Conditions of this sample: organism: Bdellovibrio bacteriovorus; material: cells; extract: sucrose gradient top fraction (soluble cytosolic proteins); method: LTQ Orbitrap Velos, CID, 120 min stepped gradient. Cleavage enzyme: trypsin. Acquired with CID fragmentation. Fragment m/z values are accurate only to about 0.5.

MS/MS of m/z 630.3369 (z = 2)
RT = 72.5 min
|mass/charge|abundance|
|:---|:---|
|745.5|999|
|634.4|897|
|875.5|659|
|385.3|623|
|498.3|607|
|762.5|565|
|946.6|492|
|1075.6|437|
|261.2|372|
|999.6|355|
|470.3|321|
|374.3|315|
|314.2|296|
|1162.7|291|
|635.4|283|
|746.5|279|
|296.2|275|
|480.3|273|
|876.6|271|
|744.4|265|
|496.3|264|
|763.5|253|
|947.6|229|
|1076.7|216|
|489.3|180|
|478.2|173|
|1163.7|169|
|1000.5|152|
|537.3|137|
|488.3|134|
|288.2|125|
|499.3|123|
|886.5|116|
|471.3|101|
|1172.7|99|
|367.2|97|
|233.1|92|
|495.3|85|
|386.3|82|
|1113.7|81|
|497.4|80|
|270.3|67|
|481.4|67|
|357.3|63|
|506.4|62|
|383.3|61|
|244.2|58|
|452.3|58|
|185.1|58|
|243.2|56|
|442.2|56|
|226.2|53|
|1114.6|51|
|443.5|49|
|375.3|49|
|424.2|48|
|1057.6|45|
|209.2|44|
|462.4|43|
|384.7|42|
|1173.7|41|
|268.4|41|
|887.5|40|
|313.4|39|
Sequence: PSEALQPYLNK
ID confidence: uncertain
Other contenders: PSEALQPYINK - uncertain
Leucine and isoleucine cannot be told apart here.
Observed mass: 1258.659 Da
Fragment matches for the first candidate: y2 at 261.2; y3 at 374.3; y4 at 537.3; y5 at 634.4; y6 at 762.5; y7 at 875.5; y8 at 946.6; y9 at 1075.6; y10 at 1162.7; b2 at 185.1; b3 at 314.2; b4 at 385.3; b5 at 498.3; b8 at 886.5; b9 at 999.6; b10 at 1113.7; y2-H2O at 243.2; y2-NH3 at 244.2; y6-H2O at 744.4; y6-NH3 at 745.5; y9-H2O at 1057.6; b3-H2O at 296.2; b4-H2O at 367.2; b5-H2O at 480.3; y3+i at 375.3; b4+i at 386.3; b5-H2O+i at 481.4; b5+i at 499.3; y5+i at 635.4; y6-NH3+i at 746.5; y6+i at 763.5; y7+i at 876.6; b8+i at 887.5; y8+i at 947.6; b9+i at 1000.5; y9+i at 1076.7; b10+i at 1114.6; y10+i at 1163.7